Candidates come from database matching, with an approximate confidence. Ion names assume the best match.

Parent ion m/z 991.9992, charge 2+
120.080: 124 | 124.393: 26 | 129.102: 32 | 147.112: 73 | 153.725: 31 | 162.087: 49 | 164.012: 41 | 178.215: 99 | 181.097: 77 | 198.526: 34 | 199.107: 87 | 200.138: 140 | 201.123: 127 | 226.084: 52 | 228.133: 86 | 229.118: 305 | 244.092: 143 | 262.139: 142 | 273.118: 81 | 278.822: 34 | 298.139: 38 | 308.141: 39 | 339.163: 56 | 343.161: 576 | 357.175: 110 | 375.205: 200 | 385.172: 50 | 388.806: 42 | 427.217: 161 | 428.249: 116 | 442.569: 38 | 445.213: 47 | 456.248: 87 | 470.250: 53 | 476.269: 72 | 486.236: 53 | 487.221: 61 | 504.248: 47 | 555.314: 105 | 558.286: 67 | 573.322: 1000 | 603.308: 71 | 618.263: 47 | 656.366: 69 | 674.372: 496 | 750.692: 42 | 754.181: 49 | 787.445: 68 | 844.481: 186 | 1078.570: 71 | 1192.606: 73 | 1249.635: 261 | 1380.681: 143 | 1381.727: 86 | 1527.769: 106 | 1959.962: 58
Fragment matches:
m/z 120.080: Imm-F
m/z 129.102: y1-H2O
m/z 147.112: y1
m/z 181.097: int TP-H2O
m/z 199.107: int TP
m/z 200.138: int NL-CO
m/z 201.123: a2
m/z 226.084: int EN-H2O
m/z 228.133: int NL
m/z 229.118: b2
m/z 244.092: int EN
m/z 262.139: y2
m/z 339.163: int ENL-H2O
m/z 343.161: b3
m/z 357.175: int ENL
m/z 375.205: int NLF
m/z 427.217: int PTLD
m/z 428.249: a4
m/z 456.248: b4
m/z 476.269: y4
m/z 555.314: y5-H2O
m/z 573.322: y5
m/z 603.308: b5
m/z 656.366: y6-H2O
m/z 674.372: y6
m/z 787.445: y7
m/z 844.481: y8
m/z 1078.570: y10
m/z 1192.606: y11
m/z 1249.635: y12
m/z 1380.681: y13
m/z 1527.769: y14
Top hit: VENLFMGNSFGITPTLDK (0.99)
Molecular formula: C89H139N21O28S
Theoretical neutral mass: 1981.9819 Da
Share of listed intensity explained: 82%
Backbone bonds with an ion: 14 of 17
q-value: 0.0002
Observed mass: 1981.984 Da
Residues whose order the peaks leave open: V1-E2, S9-F10, T15-L16

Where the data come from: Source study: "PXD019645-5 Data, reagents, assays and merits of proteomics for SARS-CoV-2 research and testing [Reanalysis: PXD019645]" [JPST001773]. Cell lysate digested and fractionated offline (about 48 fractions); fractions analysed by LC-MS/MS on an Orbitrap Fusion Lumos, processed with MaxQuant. Protease used: trypsin. The spectra were recorded on Orbitrap Fusion Lumos.